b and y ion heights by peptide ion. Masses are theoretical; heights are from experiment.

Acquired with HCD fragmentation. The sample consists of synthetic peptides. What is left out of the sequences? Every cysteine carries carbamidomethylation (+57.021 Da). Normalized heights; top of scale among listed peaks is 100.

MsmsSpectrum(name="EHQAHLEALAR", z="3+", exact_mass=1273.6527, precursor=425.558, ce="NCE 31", peakList=[(175.12,22,"y1"),(246.16,9,"y2"),(267.11,15,"b2"),(280.16,2,"y5^2"),(302.14,8,"b5^2"),(336.71,2,"y6^2"),(358.68,4,"b6^2"),(359.24,11,"y3"),(395.17,5,"b3"),(405.24,16,"y7^2"),(430.28,54,"y4"),(440.75,5,"y8^2"),(458.72,2,"b8^2"),(466.20,4,"b4"),(504.78,4,"y9^2"),(559.32,100,"y5"),(573.31,5,"y10^2"),(603.26,6,"b5"),(672.40,40,"y6"),(809.46,9,"y7"),(880.50,3,"y8")])

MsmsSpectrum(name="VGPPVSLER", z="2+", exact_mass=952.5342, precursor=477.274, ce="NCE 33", peakList=[(157.10,4,"b2"),(175.12,5,"y1"),(254.15,2,"b3"),(350.70,25,"y6^2"),(351.20,8,"b4"),(399.23,100,"y7^2"),(417.25,2,"y3"),(427.74,2,"y8^2"),(504.28,13,"y4"),(603.35,10,"y5"),(700.40,73,"y6"),(797.45,8,"y7"),(854.47,12,"y8")])

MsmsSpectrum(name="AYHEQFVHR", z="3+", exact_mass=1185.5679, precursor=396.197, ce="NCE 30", peakList=[(156.59,11,"y2^2"),(175.12,47,"y1"),(206.13,7,"y3^2"),(235.11,3,"b2"),(279.66,2,"y4^2"),(312.18,100,"y2"),(372.17,16,"b3"),(408.21,3,"y6^2"),(411.25,46,"y3"),(476.74,58,"y7^2"),(501.21,13,"b4"),(558.31,22,"y4"),(629.27,20,"b5"),(686.37,21,"y5"),(776.34,7,"b6"),(815.42,28,"y6")])

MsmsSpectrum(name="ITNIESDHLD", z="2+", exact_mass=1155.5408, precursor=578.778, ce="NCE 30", peakList=[(215.14,78,"b2"),(329.18,31,"b3"),(384.19,16,"y3"),(442.27,7,"b4"),(471.71,5,"y8^2"),(499.21,8,"y4"),(522.24,9,"y9^2"),(586.25,39,"y5"),(715.29,79,"y6"),(828.37,51,"y7"),(910.43,11,"b8"),(942.42,100,"y8"),(1043.46,47,"y9")])

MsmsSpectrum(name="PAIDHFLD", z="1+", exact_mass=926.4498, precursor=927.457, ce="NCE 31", peakList=[(169.10,14,"b2"),(282.18,3,"b3"),(397.21,29,"b4"),(531.26,33,"y4"),(534.27,83,"b5"),(646.28,17,"y5"),(681.34,100,"b6"),(759.37,6,"y6"),(794.42,34,"b7"),(830.40,5,"y7")])

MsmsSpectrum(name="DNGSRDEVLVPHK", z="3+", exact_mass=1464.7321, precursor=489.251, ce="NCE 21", peakList=[(230.08,18,"b2"),(297.19,18,"y5^2"),(381.22,55,"y3"),(437.19,9,"b8^2"),(480.29,18,"y4"),(493.73,18,"b9^2"),(590.33,9,"y10^2"),(593.38,45,"y5"),(618.84,100,"y11^2"),(774.30,18,"b7"),(873.37,18,"b8"),(986.45,9,"b9")])

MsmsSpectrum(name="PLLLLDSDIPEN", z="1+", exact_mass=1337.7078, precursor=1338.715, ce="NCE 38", peakList=[(211.14,86,"b2"),(262.10,1,"y2"),(324.23,100,"b3"),(359.16,9,"y3"),(437.31,30,"b4"),(550.40,5,"b5"),(665.42,6,"b6"),(867.48,5,"b8")])

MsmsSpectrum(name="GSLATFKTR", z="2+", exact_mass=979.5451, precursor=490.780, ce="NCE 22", peakList=[(145.06,5,"b2"),(175.12,8,"y1"),(258.14,35,"b3"),(276.17,15,"y2"),(326.69,13,"y5^2"),(329.18,29,"b4"),(353.20,4,"b7^2"),(362.21,40,"y6^2"),(404.26,18,"y3"),(418.75,69,"y7^2"),(430.23,11,"b5"),(462.27,22,"y8^2"),(551.33,39,"y4"),(577.30,3,"b6"),(652.38,100,"y5"),(705.39,4,"b7"),(723.41,72,"y6"),(806.44,4,"b8"),(836.50,11,"y7")])

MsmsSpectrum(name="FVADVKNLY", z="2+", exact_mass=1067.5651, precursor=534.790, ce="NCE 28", peakList=[(182.08,15,"y1"),(247.14,50,"b2"),(295.17,3,"y2"),(318.18,6,"b3"),(409.21,1,"y3"),(433.21,4,"b4"),(461.26,1,"y8^2"),(532.28,2,"b5"),(537.30,13,"y4"),(636.37,18,"y5"),(660.37,2,"b6"),(751.40,15,"y6"),(774.41,7,"b7"),(822.44,100,"y7"),(887.50,11,"b8"),(921.50,7,"y8")])